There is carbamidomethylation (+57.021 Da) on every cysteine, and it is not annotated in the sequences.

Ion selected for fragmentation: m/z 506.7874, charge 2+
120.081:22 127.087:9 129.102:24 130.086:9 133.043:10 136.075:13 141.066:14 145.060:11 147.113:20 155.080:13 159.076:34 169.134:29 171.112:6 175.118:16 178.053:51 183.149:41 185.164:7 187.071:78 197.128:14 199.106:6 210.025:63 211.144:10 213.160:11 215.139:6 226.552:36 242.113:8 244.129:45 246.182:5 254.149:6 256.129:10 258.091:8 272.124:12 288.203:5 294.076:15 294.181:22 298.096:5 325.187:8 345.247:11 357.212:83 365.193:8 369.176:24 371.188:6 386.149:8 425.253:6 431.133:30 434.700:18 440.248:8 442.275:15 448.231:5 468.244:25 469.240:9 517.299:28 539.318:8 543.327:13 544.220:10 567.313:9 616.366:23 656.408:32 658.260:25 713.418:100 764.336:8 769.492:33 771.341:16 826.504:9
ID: GELPVGDVVK 99%
PTMs: none | Error: +0.2 ppm | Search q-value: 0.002 | Protein match: Probable butyrate kinase (buk, A0ABX5QPS0) | Location: 216-225 | Species: Fervidobacterium changbaicum | Precursor neutral mass: 1011.560 Da | Residues whose order the peaks leave open: G1-E2, G6-D7
Ion assignments:
y1-H2O	129.102
y1-NH3	130.086
y1	147.113
a2	159.076
b2	187.071
y2	246.182
internal-PVG	254.149
internal-VGD	272.124
y3	345.247
y7++	357.212
internal-PVGD	369.176
internal-PVGDV	468.244
y5	517.299
internal-PVGDVV	567.313
y6	616.366
y7	713.418
y8	826.504

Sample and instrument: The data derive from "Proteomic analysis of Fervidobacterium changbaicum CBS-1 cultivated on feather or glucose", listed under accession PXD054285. Derived from Fervidobacterium changbaicum. The sample: strain: CBS-1; genome: CP026721. The proteins underwent trypsin digestion. Spectra were acquired on Orbitrap Exploris 480.